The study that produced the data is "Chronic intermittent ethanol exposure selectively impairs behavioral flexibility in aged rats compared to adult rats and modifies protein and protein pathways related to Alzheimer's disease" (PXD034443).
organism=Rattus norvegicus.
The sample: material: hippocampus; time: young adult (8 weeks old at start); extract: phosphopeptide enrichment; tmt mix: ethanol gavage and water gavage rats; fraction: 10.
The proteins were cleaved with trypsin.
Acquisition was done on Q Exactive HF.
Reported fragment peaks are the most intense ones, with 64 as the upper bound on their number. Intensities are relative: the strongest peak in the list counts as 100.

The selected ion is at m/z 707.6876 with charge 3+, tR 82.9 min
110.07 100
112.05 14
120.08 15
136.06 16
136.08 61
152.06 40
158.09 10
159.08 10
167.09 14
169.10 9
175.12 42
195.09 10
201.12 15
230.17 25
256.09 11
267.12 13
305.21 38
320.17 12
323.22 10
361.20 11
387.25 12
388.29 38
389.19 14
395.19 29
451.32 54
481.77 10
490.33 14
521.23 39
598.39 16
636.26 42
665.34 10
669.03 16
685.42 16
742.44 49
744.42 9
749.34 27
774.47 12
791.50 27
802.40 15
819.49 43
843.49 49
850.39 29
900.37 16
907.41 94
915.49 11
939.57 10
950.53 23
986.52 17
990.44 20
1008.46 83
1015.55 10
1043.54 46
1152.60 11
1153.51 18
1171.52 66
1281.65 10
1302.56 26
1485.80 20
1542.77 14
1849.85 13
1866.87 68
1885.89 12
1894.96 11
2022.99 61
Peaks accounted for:
y1: 175.12
y2: 361.20
y3: 521.23
y4: 636.26
y5: 749.34
y6: 850.39
y7: 907.41
y8: 1008.46
y9: 1171.52
y10: 1302.56
b2: 490.33
b5: 819.49
b6: 950.53
b11: 1485.80
y1-NH3: 158.09
y8-H2O: 990.44
y9-H2O: 1153.51
a5: 791.50
immonium Y: 136.08
whole tag: 305.21
Peptide: K(+304.21)GTDIMYTGTLDC(+57.02)WR [0.95]; else (+304.21)-KGTDIMYTGTLDC(+57.02)WR [0.05]
These differ only in where the modification sits.
Modifications: a TMTpro tag on K1 and carbamidomethylation on C13; Molecular formula: C86[13C]7H146N22[15N]2O28S2; Theoretical neutral mass: 2120.0355 Da; Order not shown by the fragments: K1-G2, T3-I5